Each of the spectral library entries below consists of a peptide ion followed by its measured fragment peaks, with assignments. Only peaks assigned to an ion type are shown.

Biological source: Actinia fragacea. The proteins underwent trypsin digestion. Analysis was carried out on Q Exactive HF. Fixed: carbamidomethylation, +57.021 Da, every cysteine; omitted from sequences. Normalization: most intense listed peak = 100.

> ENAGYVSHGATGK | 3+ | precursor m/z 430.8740
(136.075, 100) "imm. Y"
(657.329, 67) "y7"
(129.102, 42) "y1-H2O"
(329.168, 40) "y7++"
(226.081, 38) "b2-H2O"
(433.239, 38) "y5"
(378.702, 35) "y8++"
(285.652, 32) "y6++"
(110.071, 28) "imm. H"
(488.745, 28) "y10++"
(756.400, 26) "y8"
(102.055, 24) "a1"
(570.297, 23) "y6"
(193.097, 22) "internal GY-CO"
(460.234, 17) "y9++"
(204.134, 17) "y2"
(147.113, 17) "y1"
(221.091, 16) "internal GY"
(297.119, 15) "b3-H2O"
(130.086, 14) "y1-NH3"
(225.098, 13) "internal SH"
(244.092, 10) "b2"
(305.181, 9) "y3"
(524.263, 9) "y11++"
(292.128, 9) "internal AGY"
(354.139, 8) "b4-H2O"
(369.697, 8) "y8-H2O++"
(129.066, 7) "internal AG"
(186.123, 6) "y2-H2O"
(639.321, 6) "y7-H2O"
Certainty: almost certain

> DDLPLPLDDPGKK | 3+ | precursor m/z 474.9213
(429.281, 100) "y4"
(869.470, 82) "y8"
(441.197, 40) "b4"
(435.239, 39) "y8++"
(129.102, 38) "y1-H2O"
(231.061, 33) "b2"
(203.066, 21) "a2"
(147.112, 21) "y1"
(283.176, 15) "internal PGK"
(659.334, 15) "y6"
(772.418, 13) "y7"
(130.086, 12) "y1-NH3"
(326.170, 9) "internal DLP"
(544.307, 6) "y5"
(215.144, 5) "y4++"
(344.144, 5) "b3"
Certainty: almost certain

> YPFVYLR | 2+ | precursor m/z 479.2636
(136.075, 100) "imm. Y"
(697.400, 86) "y5"
(550.333, 60) "y4"
(120.081, 42) "imm. F"
(397.730, 38) "y6++"
(217.133, 36) "internal PF-CO"
(794.454, 34) "y6"
(175.118, 25) "y1"
(451.265, 24) "y3"
(245.128, 19) "internal PF"
(261.123, 17) "b2"
(233.128, 15) "a2"
(219.148, 5) "internal FV-CO"
(247.144, 4) "internal FV"
(434.238, 4) "y3-NH3"
Certainty: almost certain

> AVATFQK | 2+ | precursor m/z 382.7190
(143.118, 100) "a2"
(120.081, 72) "imm. F"
(129.102, 52) "y1-H2O"
(171.112, 42) "b2"
(594.323, 36) "y5"
(147.112, 31) "y1"
(130.086, 24) "y1-NH3"
(258.144, 20) "y2-NH3"
(101.071, 14) "imm. Q"
(523.286, 12) "y4"
(257.160, 11) "y2-H2O"
(422.237, 11) "y3"
(275.171, 9) "y2"
(576.311, 7) "y5-H2O"
Certainty: almost certain